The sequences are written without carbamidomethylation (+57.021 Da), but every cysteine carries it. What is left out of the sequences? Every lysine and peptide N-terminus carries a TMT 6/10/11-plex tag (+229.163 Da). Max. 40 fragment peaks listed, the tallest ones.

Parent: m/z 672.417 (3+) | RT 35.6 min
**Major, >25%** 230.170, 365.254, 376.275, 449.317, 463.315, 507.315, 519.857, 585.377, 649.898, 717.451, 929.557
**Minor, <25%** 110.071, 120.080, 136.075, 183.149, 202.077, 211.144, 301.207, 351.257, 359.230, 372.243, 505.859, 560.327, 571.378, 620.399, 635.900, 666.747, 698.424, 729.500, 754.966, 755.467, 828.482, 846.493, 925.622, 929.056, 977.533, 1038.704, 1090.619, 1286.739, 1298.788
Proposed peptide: AAKPVIMEPIMK, 0.99
Modifications: only the fixed ones
Theoretical neutral mass: 2014.2291 Da
Share of listed intensity explained: 78%
Cleavages seen: 10 of 11
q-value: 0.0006
Precursor neutral mass: 2014.229 Da
Residues whose order the peaks leave open: P4-V5
Marked peaks:
y1: 376.275
y2: 507.315
y3: 620.399
y4: 717.451
y4^2: 359.230
y5: 846.493
y6: 977.533
y7: 1090.619
y9: 1286.739
b1: 301.207
b2: 372.243
b3: 729.500
b3^2: 365.254
b5: 925.622
b5^2: 463.315
b6: 1038.704
b6^2: 519.857
b7^2: 585.377
b8: 1298.788
b8^2: 649.898
b9^2: 698.424
b10^2: 754.966
y5-H2O: 828.482
PI-CO internal: 183.149
PI internal: 211.144
cleaved tag: 230.170
b10^2 iso1: 755.467

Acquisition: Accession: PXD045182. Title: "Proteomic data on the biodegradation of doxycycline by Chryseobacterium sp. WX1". Taxon: Chryseobacterium sp. P567. Sample details: strain: WX1; material: cells; time: 24 h; medium: doxycycline degradation medium. Digestion enzyme: trypsin. Which instrument and fragmentation? Orbitrap Exploris 480 and HCD.